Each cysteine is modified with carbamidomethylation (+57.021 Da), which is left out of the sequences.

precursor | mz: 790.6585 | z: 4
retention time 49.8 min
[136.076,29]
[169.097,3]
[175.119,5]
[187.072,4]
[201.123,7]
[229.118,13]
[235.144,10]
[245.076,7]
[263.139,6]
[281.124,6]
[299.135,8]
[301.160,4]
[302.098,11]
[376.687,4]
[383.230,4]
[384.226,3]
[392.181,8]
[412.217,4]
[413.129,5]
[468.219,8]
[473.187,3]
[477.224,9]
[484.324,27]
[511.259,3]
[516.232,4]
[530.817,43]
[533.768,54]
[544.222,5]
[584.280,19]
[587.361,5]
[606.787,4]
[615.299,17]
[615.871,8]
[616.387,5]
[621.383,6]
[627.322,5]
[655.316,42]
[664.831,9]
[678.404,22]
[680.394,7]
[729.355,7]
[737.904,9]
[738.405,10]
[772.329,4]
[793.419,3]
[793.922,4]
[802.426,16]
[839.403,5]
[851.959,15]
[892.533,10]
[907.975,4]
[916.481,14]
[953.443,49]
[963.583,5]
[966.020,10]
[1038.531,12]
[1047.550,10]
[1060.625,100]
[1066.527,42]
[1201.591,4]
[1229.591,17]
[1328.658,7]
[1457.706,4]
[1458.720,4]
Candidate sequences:
  RGSPGEAPSNIYVEVEDEGLPATLGHPVLR (99%)
Monoisotopic mass: 3158.5996 Da
Backbone bonds with an ion: 22 of 29
Observed mass: 3158.605 Da
Annotated peaks: 136.076 imm Y, 169.097 internal AP, 175.119 y1, 187.072 internal GE, 201.123 internal VE-CO, 229.118 internal VE, 235.144 internal YV-CO, 245.076 internal ED, 263.139 internal YV, 281.124 internal PSN-H2O, 299.135 internal PSN, 301.160 b3, 302.098 internal DEG, 376.687 b8 2+, 383.230 internal LPAT, 392.181 internal YVE, 412.217 internal PSNI, 468.219 b10-H2O 2+, 473.187 internal EVED, 477.224 b10 2+, 484.324 y4, 530.817 y10 2+, 533.768 b11 2+, 584.280 b6, 587.361 y11 2+, 606.787 b12-NH3 2+, 615.299 b12 2+, 615.871 y12 2+, 621.383 y5, 627.322 a7, 655.316 b7, 664.831 b13 2+, 678.404 y6, 680.394 y13 2+, 729.355 b14 2+, 737.904 y14 2+, 738.405 y14 2+ 13C, 793.419 y15-H2O 2+, 793.922 y15-H2O 2+ 13C, 802.426 y15 2+, 839.403 b9, 851.959 y16 2+, 892.533 y8, 907.975 y17-NH3 2+, 916.481 y17 2+, 953.443 b10, 963.583 y9, 966.020 y18 2+, 1038.531 a11, 1047.550 y19 2+, 1060.625 y10, 1066.527 b11, 1201.591 a12, 1229.591 b12, 1328.658 b13, 1457.706 b14, 1458.720 b14 13C

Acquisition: The analysed material came from Homo sapiens. Fragmentation = HCD.